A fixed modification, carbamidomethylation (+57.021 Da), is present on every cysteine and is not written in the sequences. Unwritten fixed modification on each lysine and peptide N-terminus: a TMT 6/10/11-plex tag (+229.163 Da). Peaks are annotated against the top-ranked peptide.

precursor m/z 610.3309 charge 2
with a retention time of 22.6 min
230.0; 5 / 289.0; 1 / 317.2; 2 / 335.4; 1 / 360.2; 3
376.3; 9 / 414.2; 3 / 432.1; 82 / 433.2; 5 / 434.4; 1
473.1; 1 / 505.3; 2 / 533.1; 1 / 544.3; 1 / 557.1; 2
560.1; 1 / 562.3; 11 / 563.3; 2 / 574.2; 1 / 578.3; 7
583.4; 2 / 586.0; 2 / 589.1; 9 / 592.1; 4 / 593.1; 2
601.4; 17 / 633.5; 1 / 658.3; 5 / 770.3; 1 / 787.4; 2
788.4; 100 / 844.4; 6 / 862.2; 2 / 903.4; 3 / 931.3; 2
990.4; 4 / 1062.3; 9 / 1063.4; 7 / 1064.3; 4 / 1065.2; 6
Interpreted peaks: y1 = 376.3 | y3 = 562.3 | y5 = 788.4 | y6 = 903.4 | b1 = 317.2 | b2 = 432.1 | b4 = 658.3 | b6 = 844.4 | b2-H2O = 414.2 | precursor-H2O^2 = 601.4 | b2+i = 433.2 | y3+i = 563.3
Match: SDPEGEK 0.95
Modified residues: only the fixed ones
Calculated mass: 1218.6498 Da
Mass error: -2.1 ppm
Share of listed intensity explained: 74%
Bonds covered: 4 of 6
Protein: Pyridoxal-dependent decarboxylase domain-containing protein 1 (Pdxdc1, Q99K01)
Neutral mass: 1218.647 Da
Order not fixed by the main ion series: P3-E4, G5-E6

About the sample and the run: Sample source (organism): Mus musculus. Sample conditions: material: jejunal tissue. Proteolysis: trypsin. Mass spectrometer Orbitrap Fusion Lumos, fragmentation CID. Low-resolution MS/MS; allow 0.5 m/z on fragment masses.